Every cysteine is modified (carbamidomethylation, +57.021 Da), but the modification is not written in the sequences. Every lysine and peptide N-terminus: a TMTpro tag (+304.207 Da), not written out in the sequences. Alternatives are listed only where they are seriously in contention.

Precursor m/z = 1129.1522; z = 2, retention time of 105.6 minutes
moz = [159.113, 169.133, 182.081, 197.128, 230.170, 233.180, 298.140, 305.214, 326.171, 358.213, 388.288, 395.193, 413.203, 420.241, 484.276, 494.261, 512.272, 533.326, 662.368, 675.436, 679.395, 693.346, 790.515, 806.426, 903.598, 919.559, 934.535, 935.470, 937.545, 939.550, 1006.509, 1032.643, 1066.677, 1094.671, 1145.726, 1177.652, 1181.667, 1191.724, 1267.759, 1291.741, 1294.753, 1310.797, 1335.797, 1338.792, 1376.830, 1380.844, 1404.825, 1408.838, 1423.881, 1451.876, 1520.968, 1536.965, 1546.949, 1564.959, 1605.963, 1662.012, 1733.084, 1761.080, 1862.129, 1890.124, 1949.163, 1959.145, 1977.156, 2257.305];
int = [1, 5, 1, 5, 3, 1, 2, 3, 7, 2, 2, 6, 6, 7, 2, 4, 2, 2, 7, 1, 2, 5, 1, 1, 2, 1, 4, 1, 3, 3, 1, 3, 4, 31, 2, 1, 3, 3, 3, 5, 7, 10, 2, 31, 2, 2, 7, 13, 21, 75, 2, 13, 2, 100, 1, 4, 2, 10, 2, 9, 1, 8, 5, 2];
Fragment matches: 182.081: y1+, 693.346: y6+, 806.426: y7+, 420.241: b1+, 533.326: b2+, 662.368: b3+, 1094.671: b4+, 1191.724: b5+, 1338.792: b6+, 1451.876: b7+, 1564.959: b8+, 1662.012: b9+, 1761.080: b10+, 1890.124: b11+, 1977.156: b12+, 1546.949: b8-H2O+, 1959.145: b12-H2O+, 1066.677: a4+, 1310.797: a6+, 1423.881: a7+, 1536.965: a8+, 1733.084: a10+, 1862.129: a11+, 1949.163: a12+, 2257.305: precursor+, 169.133: int(PV-CO), 197.128: int(PV), 326.171: int(PVE), 358.213: int(PFL), 413.203: int(PVES), 512.272: int(PVESV), 675.436: int(LEK), 790.515: int(KPFL), 305.214: cleaved tag
Peptide call: DLEKPFLLPVESVY
Certainty: almost certain
PTMs: only the fixed ones
Chemical formula: C95[13C]14H171N17[15N]4O29
Calculated mass: 2256.2903 Da
Explained intensity: 81%
Backbone bonds with an ion: 13 of 13
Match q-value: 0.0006
Peptide ends: one end was not made by the enzyme

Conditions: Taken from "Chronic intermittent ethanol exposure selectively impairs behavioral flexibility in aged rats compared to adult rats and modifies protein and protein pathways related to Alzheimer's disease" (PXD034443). Organism(s): Rattus norvegicus. Recorded for this sample: material: hippocampus; time: young adult (8 weeks old at start); tmt mix: ethanol gavage and water gavage rats; fraction: 5. Cleaved with trypsin. The mass spectrometer was Q Exactive HF.